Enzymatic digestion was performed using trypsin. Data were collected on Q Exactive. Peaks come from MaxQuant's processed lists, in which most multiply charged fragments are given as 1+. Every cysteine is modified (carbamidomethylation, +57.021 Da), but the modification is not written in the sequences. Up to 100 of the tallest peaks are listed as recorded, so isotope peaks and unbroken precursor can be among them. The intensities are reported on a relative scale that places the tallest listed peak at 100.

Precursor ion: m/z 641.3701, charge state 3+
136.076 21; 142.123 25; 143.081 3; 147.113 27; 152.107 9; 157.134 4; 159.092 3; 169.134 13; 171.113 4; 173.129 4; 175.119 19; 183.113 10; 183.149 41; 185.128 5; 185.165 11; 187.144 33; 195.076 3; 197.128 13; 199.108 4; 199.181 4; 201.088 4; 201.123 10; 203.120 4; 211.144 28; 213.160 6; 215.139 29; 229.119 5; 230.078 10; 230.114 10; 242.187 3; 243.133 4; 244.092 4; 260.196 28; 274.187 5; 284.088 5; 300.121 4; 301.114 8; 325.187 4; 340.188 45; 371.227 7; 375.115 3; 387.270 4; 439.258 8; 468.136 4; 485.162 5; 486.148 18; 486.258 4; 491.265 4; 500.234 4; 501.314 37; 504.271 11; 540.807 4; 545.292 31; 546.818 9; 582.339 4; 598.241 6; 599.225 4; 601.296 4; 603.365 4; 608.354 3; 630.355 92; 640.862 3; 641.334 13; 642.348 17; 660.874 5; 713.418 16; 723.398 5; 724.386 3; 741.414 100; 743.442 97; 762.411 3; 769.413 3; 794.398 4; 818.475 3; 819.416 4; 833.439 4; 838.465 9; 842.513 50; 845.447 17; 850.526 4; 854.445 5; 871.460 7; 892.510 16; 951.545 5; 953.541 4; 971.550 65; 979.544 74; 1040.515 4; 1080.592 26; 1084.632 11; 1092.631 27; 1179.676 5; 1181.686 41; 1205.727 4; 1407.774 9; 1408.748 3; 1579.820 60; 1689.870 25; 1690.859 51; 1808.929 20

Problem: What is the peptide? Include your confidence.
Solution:
1. KISSEPVPLEVIENIVR	0.99

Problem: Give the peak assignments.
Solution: 169.134 = int. PV-CO | 173.129 = int. IS-CO | 175.119 = y1 | 183.113 = int. IS-H2O | 183.149 = int. PL-CO | 185.165 = int. VI-CO | 197.128 = int. PV | 201.123 = int. IS | 211.144 = int. PL | 213.160 = int. VI | 215.139 = int. LE-CO | 229.119 = int. EV | 242.187 = b2 | 243.133 = int. LE | 244.092 = int. EN | 274.187 = y2 | 340.188 = int. PLE | 387.270 = y3 | 439.258 = int. VPLE | 501.314 = y4 | 545.292 = b5 | 582.339 = y10-H2O^2 | 630.355 = y5 | 713.418 = a7 | 723.398 = b7-H2O | 724.386 = b7-NH3 | 741.414 = b7 | 743.442 = y6 | 838.465 = b8 | 842.513 = y7 | 951.545 = b9 | 953.541 = y8-H2O | 971.550 = y8 | 1080.592 = b10 | 1084.632 = y9 | 1181.686 = y10

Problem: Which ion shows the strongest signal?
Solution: At m/z 741.414 the ion is b7, which denotes the first 7 residues (KISSEPV), charge 1+.

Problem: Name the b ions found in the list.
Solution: b2, b5, b7, b8, b9 and b10.